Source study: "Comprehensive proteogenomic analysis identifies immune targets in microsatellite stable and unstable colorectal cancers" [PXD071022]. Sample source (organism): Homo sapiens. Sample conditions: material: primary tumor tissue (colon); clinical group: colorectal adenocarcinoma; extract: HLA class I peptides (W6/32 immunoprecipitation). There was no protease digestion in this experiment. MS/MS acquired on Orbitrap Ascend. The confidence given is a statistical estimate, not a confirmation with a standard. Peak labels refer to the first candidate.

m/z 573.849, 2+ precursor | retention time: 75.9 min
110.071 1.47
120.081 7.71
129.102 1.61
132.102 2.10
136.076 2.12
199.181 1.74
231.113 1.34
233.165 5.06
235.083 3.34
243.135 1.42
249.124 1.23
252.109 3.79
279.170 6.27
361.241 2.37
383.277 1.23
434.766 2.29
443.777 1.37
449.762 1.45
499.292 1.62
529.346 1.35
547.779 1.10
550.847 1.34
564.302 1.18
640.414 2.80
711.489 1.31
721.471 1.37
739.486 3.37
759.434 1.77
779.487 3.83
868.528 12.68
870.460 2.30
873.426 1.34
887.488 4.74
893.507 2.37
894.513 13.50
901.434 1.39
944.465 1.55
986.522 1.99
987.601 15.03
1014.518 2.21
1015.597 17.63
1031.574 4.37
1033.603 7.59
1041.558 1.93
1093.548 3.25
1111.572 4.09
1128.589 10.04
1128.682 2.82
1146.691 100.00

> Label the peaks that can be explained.
132.102 y(1) +L, 279.170 y(2) +F, 1033.603 y(8), 383.277 b(3) +LLR, 640.414 b(5) +EK, 739.486 b(6) +V, 868.528 b(7) +E, 434.766 b(7)^2, 1015.597 b(8) +F, 721.471 b(6)-H2O, 361.241 b(6)-H2O^2, 499.292 b(8)-H2O^2, 199.181 a(2), 711.489 a(6), 987.601 a(8), 1146.691 p, 120.081 imm. F

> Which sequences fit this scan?
LLREKVEFL
Confidence: very strong
Close rivals: n/a

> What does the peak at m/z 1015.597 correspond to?
Peak at m/z 1015.597, assigned b(8): the first 8 residues (LLREKVEF), charge 1+.

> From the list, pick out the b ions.
b3, b5, b6, b7 and b8.

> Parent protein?
Endoplasmic reticulum membrane sensor NFE2L1 (NFE2L1, Q14494), residues 696 to 704.

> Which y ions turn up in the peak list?
y1, y2 and y8.